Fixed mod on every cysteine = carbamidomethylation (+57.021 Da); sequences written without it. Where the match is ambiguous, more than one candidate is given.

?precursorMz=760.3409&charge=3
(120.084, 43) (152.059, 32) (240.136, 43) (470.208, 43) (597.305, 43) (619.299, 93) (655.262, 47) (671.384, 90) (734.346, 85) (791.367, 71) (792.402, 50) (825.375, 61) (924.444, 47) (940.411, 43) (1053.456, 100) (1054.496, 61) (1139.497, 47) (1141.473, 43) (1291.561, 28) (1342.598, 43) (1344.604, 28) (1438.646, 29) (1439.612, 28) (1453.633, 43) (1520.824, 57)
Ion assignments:
ion	m/z
y5	619.299
y10	1139.497
b8	825.375
b9	924.444
b13	1342.598
imm F	120.084
Top hit: EGAASFYVVDTSDFGNSGNWR
Estimated confidence: fairly high
PTMs: none
Molecular formula: C100H139N27O35
Error: +3.6 ppm
Matched intensity: 26%
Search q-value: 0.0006
Protein: Protein YdgH (ydgH, P76177)
Organism: Escherichia coli
Residues the ladder does not order: E1-V8, D10-T11, S12-D13, F14-N16, S17-R21

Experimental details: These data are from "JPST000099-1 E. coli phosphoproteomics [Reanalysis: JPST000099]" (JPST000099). The analysed material came from Escherichia coli. Sample details: extract: phosphopeptide enrichment. Enzyme used for proteolysis: trypsin. Run on TripleTOF 5600.